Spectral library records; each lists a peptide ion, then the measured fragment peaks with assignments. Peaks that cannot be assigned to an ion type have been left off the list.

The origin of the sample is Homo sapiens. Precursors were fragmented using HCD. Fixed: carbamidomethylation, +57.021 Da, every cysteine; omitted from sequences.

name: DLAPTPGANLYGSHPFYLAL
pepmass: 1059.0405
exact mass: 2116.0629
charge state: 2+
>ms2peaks
'229.118': 1.000 "b2"
'201.123': 0.625 "a2"
'1619.823': 0.432 "y15"
'810.412': 0.319 "y15^2"
'300.155': 0.297 "b3"
'1167.587': 0.173 "y10"
'270.145': 0.162 "internal-APT"
'340.160': 0.148 "internal-PGAN"
'723.409': 0.144 "y6"
'226.117': 0.141 "internal-PGA"
'1004.508': 0.125 "y9"
'185.128': 0.118 "y2-H2O"
'592.315': 0.109 "internal-PFYLA"
'136.075': 0.105 "immonium Y"
'453.242': 0.104 "internal-PGANL"
'1817.934': 0.090 "y17"
'1394.704': 0.075 "y12"
'521.272': 0.073 "internal-PFYL"
'498.252': 0.073 "b5"
'616.307': 0.072 "internal-PGANLY"
'132.101': 0.068 "y1"
'1280.665': 0.066 "y11"
'203.139': 0.062 "y2"
Estimated probability: 99%

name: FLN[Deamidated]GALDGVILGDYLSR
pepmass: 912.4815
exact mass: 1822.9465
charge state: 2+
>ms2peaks
'233.164': 1.000 "a2"
'120.080': 0.961 "immonium F"
'936.511': 0.935 "y8"
'1092.600': 0.780 "y10"
'1207.626': 0.762 "y11"
'823.427': 0.689 "y7"
'710.343': 0.683 "y6"
'538.296': 0.542 "y4"
'244.092': 0.476 "internal-N[Deamidated]GA"
'1563.799': 0.392 "y15"
'1320.712': 0.385 "y12"
'357.175': 0.237 "internal-LN[Deamidated]GA"
'261.159': 0.231 "b2"
'175.118': 0.157 "y1"
'504.243': 0.157 "b5"
'476.248': 0.156 "a5"
'1035.579': 0.139 "y9"
'1391.748': 0.139 "y13"
'262.149': 0.130 "y2"
'1448.762': 0.107 "y14"
'653.327': 0.086 "y5"
'375.234': 0.084 "y3"
'173.055': 0.084 "internal-N[Deamidated]G"
'286.139': 0.080 "internal-LN[Deamidated]G"
'1546.785': 0.064 "b15-NH3 M+1"
'385.207': 0.060 "internal-LDGV"
'272.122': 0.059 "internal-DGV"
'600.298': 0.058 "b6-NH3"
'145.060': 0.057 "internal-N[Deamidated]G-CO"
'136.075': 0.055 "immonium Y"
'1545.784': 0.055 "b15-NH3"
'1190.611': 0.052 "y11-NH3"
Estimated probability: 99%

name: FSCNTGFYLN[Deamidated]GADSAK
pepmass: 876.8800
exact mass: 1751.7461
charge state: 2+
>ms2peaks
'663.294': 1.000 "y7"
'548.267': 0.617 "y6"
'939.439': 0.472 "y9"
'776.378': 0.460 "y8"
'120.081': 0.440 "immonium F"
'133.043': 0.439 "immonium C(cam)"
'1143.531': 0.433 "y11"
'377.127': 0.303 "b3-H2O"
'305.182': 0.276 "y3"
'275.080': 0.267 "internal-CN"
'1086.509': 0.187 "y10"
'1244.581': 0.178 "y12"
'207.112': 0.158 "a2"
'129.102': 0.148 "y1-H2O"
'420.209': 0.142 "y4"
'216.097': 0.136 "internal-NT"
'248.069': 0.134 "internal-SC"
'147.113': 0.132 "y1"
'235.107': 0.123 "b2"
'136.075': 0.108 "immonium Y"
'376.127': 0.107 "internal-CNT"
'491.247': 0.090 "y5"
'1358.623': 0.086 "y13"
'244.091': 0.082 "internal-N[Deamidated]GA"
'218.150': 0.080 "y2"
'230.059': 0.071 "internal-SC-H2O"
'201.123': 0.066 "y2-NH3"
'395.138': 0.065 "b3"
'130.086': 0.065 "y1-NH3"
'650.226': 0.065 "b6-NH3"
'187.071': 0.063 "internal-AD"
'362.111': 0.060 "internal-SCN"
'359.121': 0.058 "internal-N[Deamidated]GAD"
'1341.595': 0.055 "y13-NH3"
'649.239': 0.052 "b6-H2O"
Estimated probability: 99%

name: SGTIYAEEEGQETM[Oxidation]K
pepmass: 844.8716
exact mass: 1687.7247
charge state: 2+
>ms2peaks
'246.107': 1.000 "b3"
'341.181': 0.750 "b4-H2O"
'228.097': 0.743 "b3-H2O"
'1167.486': 0.649 "y10"
'1103.478': 0.600 "y10-CH4SO"
'1330.541': 0.593 "y11"
'1266.544': 0.534 "y11-CH4SO"
'1096.442': 0.444 "y9"
'709.322': 0.326 "y6"
'967.400': 0.301 "y8"
'215.139': 0.298 "internal-TI"
'136.076': 0.284 "immonium Y"
'331.196': 0.265 "a4"
'1032.448': 0.260 "y9-CH4SO"
'364.150': 0.249 "internal-YAE"
'359.191': 0.228 "b4"
'129.102': 0.228 "y1-H2O"
'903.400': 0.209 "y8-CH4SO"
'838.360': 0.208 "y7"
'504.245': 0.200 "b5-H2O"
'395.194': 0.199 "y3"
'645.321': 0.177 "y6-CH4SO"
'294.145': 0.169 "y2"
'524.236': 0.156 "y4"
'575.283': 0.144 "b6-H2O"
'249.159': 0.140 "internal-IY-CO"
'187.143': 0.139 "internal-TI-CO"
'277.153': 0.132 "internal-IY"
'774.361': 0.083 "y7-CH4SO"
'235.107': 0.076 "internal-YA"
'207.112': 0.069 "internal-YA-CO"
'130.086': 0.066 "y1-NH3"
'147.112': 0.066 "y1"
'218.113': 0.065 "a3"
'652.298': 0.054 "y5"
Estimated probability: 99%